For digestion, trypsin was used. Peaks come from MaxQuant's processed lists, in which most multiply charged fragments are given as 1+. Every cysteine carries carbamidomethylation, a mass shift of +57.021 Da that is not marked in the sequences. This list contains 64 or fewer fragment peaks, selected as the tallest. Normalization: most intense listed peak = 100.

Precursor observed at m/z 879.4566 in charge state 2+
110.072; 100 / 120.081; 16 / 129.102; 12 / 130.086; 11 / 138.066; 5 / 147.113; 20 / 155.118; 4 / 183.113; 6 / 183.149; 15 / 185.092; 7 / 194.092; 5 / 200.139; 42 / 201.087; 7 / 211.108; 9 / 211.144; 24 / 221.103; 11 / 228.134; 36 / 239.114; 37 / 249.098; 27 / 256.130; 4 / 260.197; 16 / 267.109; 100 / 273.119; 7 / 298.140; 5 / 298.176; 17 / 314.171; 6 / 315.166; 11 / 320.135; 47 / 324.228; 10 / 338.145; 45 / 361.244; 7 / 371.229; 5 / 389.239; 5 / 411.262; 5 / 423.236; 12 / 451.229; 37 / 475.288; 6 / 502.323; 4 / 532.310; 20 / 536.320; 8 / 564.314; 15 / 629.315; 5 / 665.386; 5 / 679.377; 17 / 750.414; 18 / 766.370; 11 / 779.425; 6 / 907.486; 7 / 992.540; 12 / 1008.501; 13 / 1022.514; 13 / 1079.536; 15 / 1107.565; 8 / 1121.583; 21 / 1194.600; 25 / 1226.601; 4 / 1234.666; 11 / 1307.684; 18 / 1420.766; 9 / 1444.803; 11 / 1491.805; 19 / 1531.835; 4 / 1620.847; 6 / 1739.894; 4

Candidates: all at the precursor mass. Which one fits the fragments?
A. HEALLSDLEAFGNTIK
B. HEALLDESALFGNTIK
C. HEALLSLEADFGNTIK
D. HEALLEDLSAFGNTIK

A

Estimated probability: 99%
Assignments:
mz,ion
110.072,imm(H)
120.081,imm(F)
129.102,y(1)-H2O
130.086,y(1)-NH3
147.113,y(1)
201.087,int EA
239.114,a(2)
249.098,b(2)-H2O
260.197,y(2)
267.109,b(2)
273.119,int GNT
314.171,int EAL
320.135,b(3)-H2O
338.145,b(3)
361.244,y(3)
423.236,a(4)
451.229,b(4)
475.288,y(4)
532.310,y(5)
536.320,a(5)
564.314,b(5)
679.377,y(6)
750.414,y(7)
766.370,b(7)
992.540,y(9)
1008.501,b(9)
1079.536,b(10)
1107.565,y(10)
1194.600,y(11)
1226.601,b(11)
1307.684,y(12)
1420.766,y(13)
1491.805,y(14)
1620.847,y(15)